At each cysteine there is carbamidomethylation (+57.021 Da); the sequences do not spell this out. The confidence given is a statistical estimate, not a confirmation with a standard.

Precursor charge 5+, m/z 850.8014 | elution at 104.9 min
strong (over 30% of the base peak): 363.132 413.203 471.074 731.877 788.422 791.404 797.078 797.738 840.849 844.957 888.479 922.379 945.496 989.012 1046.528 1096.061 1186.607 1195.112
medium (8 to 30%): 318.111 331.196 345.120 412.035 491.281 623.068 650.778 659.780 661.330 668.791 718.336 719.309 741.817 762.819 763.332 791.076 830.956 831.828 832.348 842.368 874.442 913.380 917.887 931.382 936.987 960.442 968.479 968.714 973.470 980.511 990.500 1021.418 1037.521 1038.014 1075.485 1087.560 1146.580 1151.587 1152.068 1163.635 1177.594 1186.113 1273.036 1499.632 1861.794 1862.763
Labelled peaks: [(491.281, "y(4)"), (731.877, "y(13)^2"), (788.422, "y(14)^2 +L"), (844.957, "y(15)^2 +L"), (888.479, "y(16)^2 +S"), (945.496, "y(17)^2 +N"), (989.012, "y(18)^2 +S"), (1046.528, "y(19)^2 +D"), (1096.061, "y(20)^2 +V"), (1146.580, "y(21)^2 +T"), (1195.112, "y(22)^2 +P"), (797.078, "y(22)^3"), (363.132, "b(4)"), (719.309, "b(13)^2"), (762.819, "b(14)^2 +S"), (931.382, "b(17)^2 +SSY"), (936.987, "y(17)-NH3^2"), (980.511, "y(18)-NH3^2"), (1037.521, "y(19)-H2O^2"), (1038.014, "y(19)-NH3^2"), (1087.560, "y(20)-NH3^2"), (1186.113, "y(22)-H2O^2"), (1186.607, "y(22)-NH3^2"), (345.120, "b(4)-H2O"), (840.849, "b(16)-H2O^2"), (922.379, "b(17)-H2O^2"), (1021.418, "b(19)-H2O^2"), (1273.036, "b(24)-NH3^2"), (413.203, "int. PTVD")]
Potential peptides:
- SGMSPEQSRFQSDSSSYPTVDSNSLLGQSRLETAESKEK | highly likely, 90%
Modifications: none
Calculated mass: 4248.9717 Da
Precursor error: -0.3 ppm
Matched intensity: 64%
Protein's organism: Homo sapiens
Order taken from the database: S1-S4, P5-D13, S15-Y17, G27-E35, S36-K39

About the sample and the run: Species in the dataset: Homo sapiens and Mus musculus. Proteolysis was carried out with trypsin. Spectra from Q Exactive.